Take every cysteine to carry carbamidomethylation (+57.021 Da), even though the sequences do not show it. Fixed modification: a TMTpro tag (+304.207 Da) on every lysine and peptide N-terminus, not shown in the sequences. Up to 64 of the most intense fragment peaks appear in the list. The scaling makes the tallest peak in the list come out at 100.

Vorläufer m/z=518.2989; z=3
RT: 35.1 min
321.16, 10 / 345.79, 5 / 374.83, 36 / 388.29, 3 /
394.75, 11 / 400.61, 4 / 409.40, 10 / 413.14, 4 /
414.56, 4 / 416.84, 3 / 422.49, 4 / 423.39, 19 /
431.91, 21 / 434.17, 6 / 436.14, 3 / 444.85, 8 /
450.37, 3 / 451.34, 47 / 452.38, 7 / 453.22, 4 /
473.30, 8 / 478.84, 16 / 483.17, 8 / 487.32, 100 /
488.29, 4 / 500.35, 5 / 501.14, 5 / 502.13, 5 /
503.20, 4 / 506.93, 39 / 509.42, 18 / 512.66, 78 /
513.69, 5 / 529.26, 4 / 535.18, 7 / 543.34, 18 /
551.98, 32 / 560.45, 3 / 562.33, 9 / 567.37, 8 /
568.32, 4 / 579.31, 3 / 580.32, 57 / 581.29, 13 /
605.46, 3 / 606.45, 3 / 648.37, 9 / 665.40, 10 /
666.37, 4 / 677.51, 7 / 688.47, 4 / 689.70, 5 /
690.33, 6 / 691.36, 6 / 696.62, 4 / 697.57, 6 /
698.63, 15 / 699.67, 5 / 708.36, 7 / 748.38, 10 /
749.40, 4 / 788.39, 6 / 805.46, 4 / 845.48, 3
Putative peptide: LSENGAPEK, probability 90%
Modifications: only the fixed ones
Calculated mass: 1551.8754 Da
Precursor mass error: -0.3 ppm
Matched intensity: 50%
Backbone bonds with an ion: 3 of 8
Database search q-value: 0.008
Neutral mass: 1551.875 Da
Residues the ladder does not order: L1-A6
Explained peaks: 487.32 [b7(2+)], 512.66 [p-H2O(3+)], 580.32 [y2], 451.34 [y1], 374.83 [y4(2+) or b4(2+)], 551.98 [b8(2+)], 581.29 [y2 M+1], 748.38 [y4 or b4], 562.33 [y2-H2O], 452.38 [y1 M+1], 677.51 [y3]

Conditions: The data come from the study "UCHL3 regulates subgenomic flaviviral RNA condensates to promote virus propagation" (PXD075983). The sample was sourced from Homo sapiens. Cleavage enzyme: trypsin. Note that the data were acquired on Q Exactive HF with CID fragmentation. Fragment tolerance: 0.5 m/z.